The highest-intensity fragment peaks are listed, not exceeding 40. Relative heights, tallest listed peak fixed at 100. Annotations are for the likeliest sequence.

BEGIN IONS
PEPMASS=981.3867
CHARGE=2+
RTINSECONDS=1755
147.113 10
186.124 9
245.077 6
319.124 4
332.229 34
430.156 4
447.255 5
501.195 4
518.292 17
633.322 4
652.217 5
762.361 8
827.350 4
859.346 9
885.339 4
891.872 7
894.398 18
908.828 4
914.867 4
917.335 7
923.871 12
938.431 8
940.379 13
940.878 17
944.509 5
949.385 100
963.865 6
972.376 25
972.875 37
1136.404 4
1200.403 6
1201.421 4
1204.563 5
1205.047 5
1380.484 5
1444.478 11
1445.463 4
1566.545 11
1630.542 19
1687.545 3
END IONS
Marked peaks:
y1 147.113
int GK 186.124
b2 245.077
y3 332.229
b4 430.156
y4 447.255
b5 501.195
y5 518.292
y6 633.322
y7 762.361
y16-64(2+) 827.350
y16(2+) 859.346
y17-64(2+) 891.872
y17-18(2+) 914.867
y17(2+) 923.871
prec-64(2+) 949.385
prec-18(2+) 972.376
prec-17(2+) 972.875
b11-64 1136.404
b11 1200.403
b13-64 1380.484
b13 1444.478
b15-64 1566.545
b15 1630.542
Rank 1: DEGQAEATNM(+15.99)DEDADGKK and a sodium ion in place of a proton (+21.982 Da), position not fixed by the fragments [90%]
Precursor neutral mass: 1960.759 Da

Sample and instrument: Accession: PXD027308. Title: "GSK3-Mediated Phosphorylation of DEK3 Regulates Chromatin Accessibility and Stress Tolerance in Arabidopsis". Sample from Arabidopsis thaliana. Experimental condition: material: seedling nuclei; time: 10 days old; genotype: DEK3 T313D-GFP (phospho-mimic); treatment: GFP immunoprecipitation; extract: anti-GFP pull-down of cross-linked nuclear extract. The protease used was trypsin. Spectra from Q Exactive, fragmentation method HCD.